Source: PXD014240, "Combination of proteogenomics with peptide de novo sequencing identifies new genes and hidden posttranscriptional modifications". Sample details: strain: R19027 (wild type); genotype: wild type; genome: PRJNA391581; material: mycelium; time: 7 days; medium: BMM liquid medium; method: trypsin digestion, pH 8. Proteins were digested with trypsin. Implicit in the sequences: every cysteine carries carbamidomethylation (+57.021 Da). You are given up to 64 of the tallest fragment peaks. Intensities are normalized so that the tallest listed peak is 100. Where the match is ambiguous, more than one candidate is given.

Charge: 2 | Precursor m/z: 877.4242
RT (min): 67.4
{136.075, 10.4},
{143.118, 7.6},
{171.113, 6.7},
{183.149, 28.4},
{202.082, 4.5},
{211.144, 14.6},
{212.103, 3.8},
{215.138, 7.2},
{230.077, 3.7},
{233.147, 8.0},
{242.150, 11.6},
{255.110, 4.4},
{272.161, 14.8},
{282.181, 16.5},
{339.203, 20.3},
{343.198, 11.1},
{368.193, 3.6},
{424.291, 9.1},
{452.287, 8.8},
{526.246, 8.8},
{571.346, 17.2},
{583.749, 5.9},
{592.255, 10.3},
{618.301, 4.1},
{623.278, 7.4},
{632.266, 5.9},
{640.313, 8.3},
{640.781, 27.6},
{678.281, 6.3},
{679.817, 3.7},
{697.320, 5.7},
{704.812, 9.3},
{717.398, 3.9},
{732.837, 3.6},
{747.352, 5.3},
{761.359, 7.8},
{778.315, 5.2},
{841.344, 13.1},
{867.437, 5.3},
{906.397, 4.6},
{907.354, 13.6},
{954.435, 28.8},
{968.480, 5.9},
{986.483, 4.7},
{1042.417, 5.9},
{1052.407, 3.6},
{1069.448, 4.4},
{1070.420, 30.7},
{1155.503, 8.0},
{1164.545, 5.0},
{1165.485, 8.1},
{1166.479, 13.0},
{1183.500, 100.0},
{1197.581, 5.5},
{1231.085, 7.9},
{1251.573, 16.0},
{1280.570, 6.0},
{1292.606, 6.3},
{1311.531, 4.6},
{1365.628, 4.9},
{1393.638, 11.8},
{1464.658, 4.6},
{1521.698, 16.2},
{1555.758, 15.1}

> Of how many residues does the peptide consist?
Residues: 16.

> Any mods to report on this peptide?
No, there is none to report.

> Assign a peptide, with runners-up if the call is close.
- NDPEANHEYLPIAGLT (99%)

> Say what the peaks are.
233.147 y2, 571.346 y6, 230.077 b2, 778.315 b7, 907.354 b8, 1070.420 b9, 1183.500 b10, 592.255 b10++, 1280.570 b11, 640.781 b11++, 1393.638 b12, 697.320 b12++, 1464.658 b13, 732.837 b13++, 1521.698 b14, 761.359 b14++, 215.138 y2-H2O, 272.161 y3-H2O, 343.198 y4-H2O, 1052.407 b9-H2O, 1165.485 b10-H2O, 1166.479 b10-NH3, 583.749 b10-NH3++, 632.266 b11-NH3++, 202.082 a2, 1042.417 a9, 1155.503 a10, 143.118 int GL-CO, 171.113 int GL, 183.149 int LP-CO, 211.144 int LP, 242.150 int IAG, 282.181 int PIA, 339.203 int PIAG, 452.287 int PIAGL, 678.281 int PEANHE, 136.075 immonium Y

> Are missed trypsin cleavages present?
None.